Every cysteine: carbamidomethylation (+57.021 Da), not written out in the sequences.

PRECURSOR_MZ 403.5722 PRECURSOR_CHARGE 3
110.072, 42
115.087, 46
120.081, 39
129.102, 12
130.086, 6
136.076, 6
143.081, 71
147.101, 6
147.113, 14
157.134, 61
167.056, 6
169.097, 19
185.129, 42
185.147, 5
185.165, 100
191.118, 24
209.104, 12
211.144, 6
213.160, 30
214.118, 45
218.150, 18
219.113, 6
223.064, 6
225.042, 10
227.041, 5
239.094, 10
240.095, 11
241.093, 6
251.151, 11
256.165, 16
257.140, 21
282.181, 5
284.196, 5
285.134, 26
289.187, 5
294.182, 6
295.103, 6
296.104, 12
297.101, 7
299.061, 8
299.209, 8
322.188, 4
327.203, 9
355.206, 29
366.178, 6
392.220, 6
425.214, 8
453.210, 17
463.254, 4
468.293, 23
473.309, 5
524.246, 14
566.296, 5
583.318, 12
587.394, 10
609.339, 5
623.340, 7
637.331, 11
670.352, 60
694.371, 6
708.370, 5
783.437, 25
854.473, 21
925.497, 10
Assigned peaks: 110.072 immonium H; 129.102 y1-H2O; 130.086 y1-NH3; 147.113 y1; 185.165 a2; 213.160 b2; 214.118 int AAA; 218.150 y2; 256.165 int LAA; 284.196 b3; 322.188 int LHA; 327.203 int LAAA; 355.206 y3; 366.178 int DLH; 392.220 y7 2+; 453.210 int SDLH; 463.254 y9 2+; 468.293 y4; 566.296 y5-NH3; 583.318 y5; 670.352 y6; 783.437 y7; 854.473 y8
Ranking: {"VLAAALSDLHAK": "almost certain, 99%"}
PTMs: none; Molecular formula: C54H93N15O16; Explained intensity: 46%; Backbone bonds with an ion: 10 of 11; Observed mass: 1207.695 Da; Order not fixed by the main ion series: V1-L2

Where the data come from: Taxonomy: Chlamydomonas reinhardtii. Recorded for this sample: strain: 21gr (CC-1690, mt+); genotype: wild type; material: cilia. Proteins were digested with trypsin. Run on Q Exactive HF, fragmented with HCD.